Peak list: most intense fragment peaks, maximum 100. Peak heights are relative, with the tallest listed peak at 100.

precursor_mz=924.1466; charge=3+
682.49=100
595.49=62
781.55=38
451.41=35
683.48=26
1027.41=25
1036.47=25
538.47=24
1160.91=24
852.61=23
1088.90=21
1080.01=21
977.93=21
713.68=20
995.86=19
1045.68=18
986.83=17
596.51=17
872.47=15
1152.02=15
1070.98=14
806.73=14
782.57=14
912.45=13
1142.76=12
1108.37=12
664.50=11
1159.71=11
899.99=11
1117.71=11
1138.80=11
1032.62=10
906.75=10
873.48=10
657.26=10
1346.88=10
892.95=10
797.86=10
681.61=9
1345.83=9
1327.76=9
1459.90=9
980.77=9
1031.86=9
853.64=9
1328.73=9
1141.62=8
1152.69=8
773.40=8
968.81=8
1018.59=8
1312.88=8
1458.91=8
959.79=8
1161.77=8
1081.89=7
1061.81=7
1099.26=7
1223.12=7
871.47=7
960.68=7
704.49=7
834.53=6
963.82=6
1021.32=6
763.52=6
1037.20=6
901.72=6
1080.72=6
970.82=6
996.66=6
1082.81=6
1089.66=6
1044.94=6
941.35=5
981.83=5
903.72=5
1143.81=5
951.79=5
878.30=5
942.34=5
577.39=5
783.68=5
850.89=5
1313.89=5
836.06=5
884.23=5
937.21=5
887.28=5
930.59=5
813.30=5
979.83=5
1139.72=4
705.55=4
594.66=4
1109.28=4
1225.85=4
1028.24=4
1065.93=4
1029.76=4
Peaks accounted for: 451.41 y1, 538.47 y2, 595.49 y3, 682.49 y4, 781.55 y5, 852.61 y6, 980.77 y7, 1138.80 y9, 1225.85 y10, 1312.88 y11, 713.68 y12 2+, 806.73 y14 2+, 906.75 y16 2+, 773.40 b6, 872.47 b7, 1159.71 b10, 1345.83 b12, 1458.91 b13, 995.86 b19 2+, 1088.90 b21 2+, 1160.91 b23 2+, 577.39 y3-H2O, 1141.62 b10-H2O, 664.50 y4-H2O or b12-H2O 2+, 596.51 y3 M+1, 683.48 y4 M+1, 782.57 y5 M+1, 853.64 y6 M+1, 873.48 b7 M+1, 981.83 y7 M+1, 1139.72 y9 M+1, 1313.89 y11 M+1, 1459.90 b13 M+1
Likeliest peptide: YEHDDIVSTVSVLSSGTQAVSGSK(+304.21)
Conf.: 99%
Alternative assignments: none
Mass error: +6.7 ppm
Bonds covered: 15 of 23
Observed mass: 2769.418 Da
Order taken from the database: Y1-I6, T9-V10, S11-V12, G16-T17

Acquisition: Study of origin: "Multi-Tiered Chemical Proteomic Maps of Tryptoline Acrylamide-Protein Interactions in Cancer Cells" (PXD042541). Material from Homo sapiens was analysed. Sample details: strain: Ramos; material: cells. Protease used: trypsin. Dissociation method: CID. MS2 resolution: low (0.5 m/z tolerance).